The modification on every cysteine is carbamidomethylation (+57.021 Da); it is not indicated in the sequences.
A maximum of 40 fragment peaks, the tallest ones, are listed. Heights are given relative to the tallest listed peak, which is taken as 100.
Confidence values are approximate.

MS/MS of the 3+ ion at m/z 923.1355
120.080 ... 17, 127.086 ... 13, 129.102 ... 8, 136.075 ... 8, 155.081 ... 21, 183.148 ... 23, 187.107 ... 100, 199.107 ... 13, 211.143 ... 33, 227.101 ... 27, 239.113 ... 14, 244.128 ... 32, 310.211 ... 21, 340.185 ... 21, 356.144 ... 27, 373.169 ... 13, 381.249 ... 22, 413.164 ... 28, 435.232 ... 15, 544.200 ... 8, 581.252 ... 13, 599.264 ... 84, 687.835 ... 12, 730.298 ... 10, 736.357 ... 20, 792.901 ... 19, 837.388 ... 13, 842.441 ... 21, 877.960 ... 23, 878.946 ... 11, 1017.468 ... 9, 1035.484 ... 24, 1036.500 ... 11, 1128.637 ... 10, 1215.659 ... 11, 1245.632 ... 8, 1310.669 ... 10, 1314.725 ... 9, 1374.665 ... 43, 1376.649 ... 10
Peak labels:
y2	187.107
y6	599.264
b13	1374.665
PL internal	211.143
y3	244.128
PEEG internal	413.164
PEE internal	356.144
EP internal	227.101
b10	1035.484
PL-CO internal	183.148
b17 2+	877.960
PLVA internal	381.249
PLE internal	340.185
PLV internal	310.211
b16 2+	842.441
GP internal	155.081
b14 2+	736.357
b15 2+	792.901
b4	435.232
b2	239.113
b8	837.388
y4	373.169
y6-H2O	581.252
GP-CO internal	127.086
TP internal	199.107
b13 2+	687.835
y7	730.298
b13-CH4SO	1310.669
b10-H2O	1017.468
b12	1245.632
Peptide matches:
1. THPVPM[+15.9949]GTPTPLEPLVALLGMPEEGPA: 99%
Modified residues: oxidation on M6
Monoisotopic mass: 2766.3972 Da
Matched intensity: 88%
Source protein: Zinc finger protein 668 (ZNF668, Q96K58)
Position in protein: 593-619

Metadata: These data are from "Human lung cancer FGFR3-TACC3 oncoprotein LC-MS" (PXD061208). The sample originates from Homo sapiens. Experimental condition: strain: A549; material: cell lysate immunoprecipitate; extract: anti-FLAG immunoprecipitation. Peptides were produced with trypsin as the protease. Note that the data were acquired on Orbitrap Exploris 480 with HCD fragmentation.